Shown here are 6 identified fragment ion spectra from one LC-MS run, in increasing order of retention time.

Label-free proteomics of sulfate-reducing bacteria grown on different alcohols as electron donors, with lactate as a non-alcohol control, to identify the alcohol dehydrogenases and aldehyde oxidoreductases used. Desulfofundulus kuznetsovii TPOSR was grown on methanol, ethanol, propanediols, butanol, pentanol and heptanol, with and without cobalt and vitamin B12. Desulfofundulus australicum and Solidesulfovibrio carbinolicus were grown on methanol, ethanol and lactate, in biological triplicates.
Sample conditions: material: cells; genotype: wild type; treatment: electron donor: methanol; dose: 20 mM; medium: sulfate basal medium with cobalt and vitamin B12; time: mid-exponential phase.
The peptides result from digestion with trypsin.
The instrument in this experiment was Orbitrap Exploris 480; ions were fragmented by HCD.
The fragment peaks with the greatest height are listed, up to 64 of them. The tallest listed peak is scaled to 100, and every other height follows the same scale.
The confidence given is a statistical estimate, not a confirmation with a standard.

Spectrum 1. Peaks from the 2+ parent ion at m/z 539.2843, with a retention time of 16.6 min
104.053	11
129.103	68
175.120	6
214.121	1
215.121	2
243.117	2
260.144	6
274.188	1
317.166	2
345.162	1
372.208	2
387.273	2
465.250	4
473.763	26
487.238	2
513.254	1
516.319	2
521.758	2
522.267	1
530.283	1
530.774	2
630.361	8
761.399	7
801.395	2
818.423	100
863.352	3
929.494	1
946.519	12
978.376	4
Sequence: MKGMNELVR
Certainty: 99%
Identified fragments:
y1 +R: 175.12
y2 +V: 274.19
y3 +L: 387.27
y4 +E: 516.32
y5 +N: 630.36
y6 +M: 761.40
y7 +G: 818.42
y8 +K: 946.52
y8^2: 473.76
b2 +MK: 260.14
b3 +G: 317.17
y7-NH3: 801.40
y8-NH3: 929.49
y8-NH3^2: 465.25
b2-NH3: 243.12
parent-H2O^2: 530.28
parent-NH3^2: 530.77
immonium M: 104.05

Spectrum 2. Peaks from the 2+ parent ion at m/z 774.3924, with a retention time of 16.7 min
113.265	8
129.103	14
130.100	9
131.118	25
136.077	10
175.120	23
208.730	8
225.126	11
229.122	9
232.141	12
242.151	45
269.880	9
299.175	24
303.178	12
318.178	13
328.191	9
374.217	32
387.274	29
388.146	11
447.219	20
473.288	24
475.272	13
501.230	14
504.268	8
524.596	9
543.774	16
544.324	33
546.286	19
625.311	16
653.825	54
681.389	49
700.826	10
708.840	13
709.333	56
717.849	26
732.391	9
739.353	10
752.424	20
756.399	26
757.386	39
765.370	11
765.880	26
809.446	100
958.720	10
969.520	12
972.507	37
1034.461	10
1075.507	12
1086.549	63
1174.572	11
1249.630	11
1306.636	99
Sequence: IQGYNYGAHAVAAGR
Certainty: 99%
Identified fragments:
y1 +R: 175.12
y2 +G: 232.14
y3 +A: 303.18
y4 +A: 374.22
y5 +V: 473.29
y6 +A: 544.32
y7 +H: 681.39
y8 +A: 752.42
y9 +G: 809.45
y10 +Y: 972.51
y11 +N: 1086.55
y11^2: 543.77
y12 +Y: 1249.63
y12^2: 625.31
y13 +G: 1306.64
y13^2: 653.83
y14^2 +Q: 717.85
b2 +IQ: 242.15
b3 +G: 299.18
b6 +YNY: 739.35
b10: 1075.51
b11 +V: 1174.57
y14-NH3^2: 709.33
b2-NH3: 225.13
parent-NH3^2: 765.88
immonium Y: 136.08

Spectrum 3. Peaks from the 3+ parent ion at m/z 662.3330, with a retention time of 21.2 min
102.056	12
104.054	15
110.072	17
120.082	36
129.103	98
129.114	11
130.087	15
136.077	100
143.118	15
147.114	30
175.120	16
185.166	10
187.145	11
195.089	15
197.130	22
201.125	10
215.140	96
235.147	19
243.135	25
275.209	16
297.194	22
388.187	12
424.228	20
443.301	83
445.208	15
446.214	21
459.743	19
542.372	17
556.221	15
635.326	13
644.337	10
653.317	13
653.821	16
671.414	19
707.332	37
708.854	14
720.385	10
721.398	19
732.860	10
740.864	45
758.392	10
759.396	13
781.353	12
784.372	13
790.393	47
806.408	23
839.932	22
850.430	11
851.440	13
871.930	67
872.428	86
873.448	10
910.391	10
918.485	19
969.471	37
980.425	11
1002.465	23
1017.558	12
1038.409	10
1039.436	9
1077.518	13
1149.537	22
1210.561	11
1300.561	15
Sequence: ELYVERDDFM(+15.99)EVPAKK
Certainty: 99%
Identified fragments:
y1 +K: 147.11
y2 +K: 275.21
y4 +PA: 443.30
y5 +V: 542.37
y6 +E: 671.41
y12^2: 740.86
y13^2 +V: 790.39
y14^2 +Y: 871.93
b2 +EL: 243.14
y1-H2O: 129.10
y1-NH3: 130.09
y14-CH4SO^2: 839.93
b3-H2O: 388.19
b8-H2O: 1002.47
b9-H2O: 1149.54
a1: 102.06
a2: 215.14
internal VP: 197.13
internal PAK: 297.19
immonium M: 104.05
immonium F: 120.08
immonium R: 129.11
immonium Y: 136.08
y14^2 M+1: 872.43

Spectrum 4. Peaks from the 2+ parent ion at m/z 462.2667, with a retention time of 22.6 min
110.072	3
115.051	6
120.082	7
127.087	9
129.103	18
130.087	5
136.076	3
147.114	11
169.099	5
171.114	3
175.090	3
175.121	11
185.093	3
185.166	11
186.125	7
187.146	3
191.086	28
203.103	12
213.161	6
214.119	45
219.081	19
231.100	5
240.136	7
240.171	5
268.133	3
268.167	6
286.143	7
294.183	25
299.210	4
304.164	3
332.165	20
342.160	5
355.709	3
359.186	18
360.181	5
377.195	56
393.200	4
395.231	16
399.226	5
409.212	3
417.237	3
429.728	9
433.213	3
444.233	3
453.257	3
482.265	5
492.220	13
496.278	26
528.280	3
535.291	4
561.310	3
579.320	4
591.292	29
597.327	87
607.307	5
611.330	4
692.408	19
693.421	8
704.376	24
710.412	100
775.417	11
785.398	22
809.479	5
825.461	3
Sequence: GGVLTTTFK
Certainty: 99%
Identified fragments:
y1 +K: 147.11
y2 +F: 294.18
y3 +T: 395.23
y4 +T: 496.28
y5 +T: 597.33
y6 +L: 710.41
y6^2: 355.71
y7 +V: 809.48
b2 +GG: 115.05
b3 +V: 214.12
y1-H2O: 129.10
y1-NH3: 130.09
y5-H2O: 579.32
y6-H2O: 692.41
a3: 186.13
parent-H2O^2: 453.26
internal TT-H2O: 185.09
internal VL-CO: 185.17
internal TT: 203.10
internal VL: 213.16
internal LTTT: 417.24
immonium F: 120.08

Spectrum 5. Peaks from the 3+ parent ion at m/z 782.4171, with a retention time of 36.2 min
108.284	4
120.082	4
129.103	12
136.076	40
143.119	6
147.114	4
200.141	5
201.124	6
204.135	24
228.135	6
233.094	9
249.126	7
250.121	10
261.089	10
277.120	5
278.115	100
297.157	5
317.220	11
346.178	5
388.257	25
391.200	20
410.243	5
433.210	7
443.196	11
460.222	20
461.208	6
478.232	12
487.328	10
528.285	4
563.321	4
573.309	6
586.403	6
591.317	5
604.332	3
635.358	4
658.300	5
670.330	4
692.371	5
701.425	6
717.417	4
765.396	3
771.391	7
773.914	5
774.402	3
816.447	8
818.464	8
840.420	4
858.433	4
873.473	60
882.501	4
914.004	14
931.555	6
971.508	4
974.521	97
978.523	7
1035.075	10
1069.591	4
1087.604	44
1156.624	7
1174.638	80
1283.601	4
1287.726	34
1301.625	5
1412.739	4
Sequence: EFLEPARAEEEILTLEAKEK
Certainty: 90%
Identified fragments:
y1 +K: 147.11
y5: 604.33
y6 +L: 717.42
y7 +T: 818.46
y8 +L: 931.56
y16^2: 914.00
y17^2 +E: 978.52
y18^2 +L: 1035.08
b2 +EF: 277.12
b11: 1301.63
b17^2: 971.51
y1-H2O: 129.10
y10-NH3: 1156.62
b11-H2O: 1283.60
a2: 249.13
immonium F: 120.08
Looks chimeric with: YNLSLTGDDVVALGK (2+), giving y2 204.14, b2 278.12, y3 317.22, y4 388.26, b3 391.20, b4 478.23, y5 487.33, b5 591.32, b6 692.37, y7 701.43, y8 816.45, y9 873.47, y10 974.52, y11 1087.60, y12 1174.64, y13 1287.73

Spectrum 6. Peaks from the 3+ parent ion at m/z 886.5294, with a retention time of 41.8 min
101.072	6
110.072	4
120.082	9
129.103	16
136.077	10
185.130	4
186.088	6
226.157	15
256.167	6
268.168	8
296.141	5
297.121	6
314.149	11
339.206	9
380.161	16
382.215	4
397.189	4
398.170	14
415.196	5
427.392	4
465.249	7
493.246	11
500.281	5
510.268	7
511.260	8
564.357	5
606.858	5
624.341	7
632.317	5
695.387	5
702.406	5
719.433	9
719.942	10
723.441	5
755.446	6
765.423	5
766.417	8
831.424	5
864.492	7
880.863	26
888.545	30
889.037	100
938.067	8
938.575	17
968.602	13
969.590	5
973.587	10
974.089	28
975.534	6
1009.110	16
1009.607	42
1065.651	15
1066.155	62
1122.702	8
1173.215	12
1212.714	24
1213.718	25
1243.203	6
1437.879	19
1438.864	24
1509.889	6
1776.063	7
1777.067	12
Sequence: QGQTILAAVPGLAPKPFPVTVAAVVGR
Certainty: 90%
Identified fragments:
y10: 968.60
y12 +PF: 1212.71
y12^2: 606.86
y14 +PK: 1437.88
y14^2: 719.43
y18: 1776.06
y18^2: 888.55
y19^2 +V: 938.07
y20^2 +A: 973.59
y21^2 +A: 1009.11
y22^2 +L: 1065.65
b2 +QG: 186.09
b3 +Q: 314.15
b4 +T: 415.20
b15^2: 723.44
b25^2: 1213.72
y8-NH3: 755.45
b3-H2O: 296.14
b3-NH3: 297.12
b4-H2O: 397.19
b4-NH3: 398.17
b5-H2O: 510.27
b5-NH3: 511.26
b6-NH3: 624.34
b7-NH3: 695.39
b8-H2O: 765.42
b8-NH3: 766.42
b9-H2O: 864.49
a1: 101.07
parent-NH3^3: 880.86
internal LA: 185.13
internal PK: 226.16
internal LAA: 256.17
internal AVP: 268.17
internal AAVP: 339.21
internal PGLAPK: 564.36
immonium F: 120.08
y18 M+1: 1777.07